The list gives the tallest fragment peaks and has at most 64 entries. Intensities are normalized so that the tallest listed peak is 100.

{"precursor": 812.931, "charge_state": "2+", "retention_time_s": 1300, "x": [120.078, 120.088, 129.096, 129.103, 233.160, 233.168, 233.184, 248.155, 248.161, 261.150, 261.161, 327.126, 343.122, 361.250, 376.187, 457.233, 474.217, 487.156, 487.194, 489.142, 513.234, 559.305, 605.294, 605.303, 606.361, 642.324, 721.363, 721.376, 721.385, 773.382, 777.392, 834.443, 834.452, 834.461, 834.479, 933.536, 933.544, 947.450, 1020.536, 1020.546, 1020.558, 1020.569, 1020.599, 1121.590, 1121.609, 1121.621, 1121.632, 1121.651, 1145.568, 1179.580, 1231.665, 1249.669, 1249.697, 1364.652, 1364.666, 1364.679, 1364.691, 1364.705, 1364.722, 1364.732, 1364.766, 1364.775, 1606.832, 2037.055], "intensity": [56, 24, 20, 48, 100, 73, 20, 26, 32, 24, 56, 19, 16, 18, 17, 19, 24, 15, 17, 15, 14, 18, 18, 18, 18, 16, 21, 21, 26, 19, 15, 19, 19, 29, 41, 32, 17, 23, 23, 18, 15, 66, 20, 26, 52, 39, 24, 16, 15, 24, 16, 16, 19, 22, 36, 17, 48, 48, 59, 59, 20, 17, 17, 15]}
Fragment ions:
y2 248.161
y3 361.250
y7 721.376
y8 834.461
y9 933.536
y10 1020.558
y11 1121.609
y12 1249.669
y13 1364.691
b2 261.161
b3 376.187
b5 605.294
y12-H2O 1231.665
b7-H2O 773.382
a2 233.168
imm F 120.078
Top candidate: FIDQTSVLDSSALKT
Confidence: 0.99
Mods: none; Molecular formula: C71H117N17O26; Theoretical neutral mass: 1623.8356 Da; Matched intensity: 29%; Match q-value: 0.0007; Precursor neutral mass: 1623.847 Da

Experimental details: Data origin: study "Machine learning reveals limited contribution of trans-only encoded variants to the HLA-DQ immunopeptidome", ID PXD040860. Biological source: Homo sapiens. The sample: run type: fraction series; strain: IHW09060; material: HLA-homozygous B lymphoblastoid cells; medium: RPMI with 15% fetal bovine serum and sodium pyruvate; extract: HLA-DQ-bound peptides (SPVL3 antibody affinity eluate); fraction: RP-HPLC fraction 21. The workflow contained no protease digestion step. Acquisition instrument: TripleTOF 5600.